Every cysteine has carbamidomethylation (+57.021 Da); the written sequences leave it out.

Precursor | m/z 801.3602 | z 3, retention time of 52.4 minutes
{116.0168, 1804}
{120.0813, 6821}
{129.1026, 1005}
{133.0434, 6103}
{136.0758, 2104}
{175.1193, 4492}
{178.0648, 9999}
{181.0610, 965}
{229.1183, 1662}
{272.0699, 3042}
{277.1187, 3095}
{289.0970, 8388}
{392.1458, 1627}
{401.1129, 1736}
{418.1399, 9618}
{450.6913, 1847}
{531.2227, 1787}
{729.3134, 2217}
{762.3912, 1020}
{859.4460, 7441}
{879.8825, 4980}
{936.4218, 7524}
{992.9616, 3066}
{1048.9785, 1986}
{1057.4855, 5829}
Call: CQEILSVDCSTNNPSQMQLR with a sodium ion in place of a proton (+21.982 Da); the site is not settled
Estimated confidence: 40%
Peak identities: 133.04 is a1 | 175.12 is y1 | 272.07 is b2-17 | 289.10 is b2 | 401.11 is b3-17 | 418.14 is b3 | 531.22 is b4 | 762.39 is y6 | 859.45 is y7 | 879.88 is y15^2 | 936.42 is y16^2 | 992.96 is y17^2 | 1048.98 is y18-17^2 | 1057.49 is y18^2

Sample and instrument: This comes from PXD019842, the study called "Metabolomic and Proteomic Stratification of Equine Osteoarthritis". Sample species: Equus caballus. Sample conditions: material: synovial fluid; extract: ProteoMiner depleted. The enzyme used for digestion was trypsin. The experiment used Q Exactive as its mass spectrometer.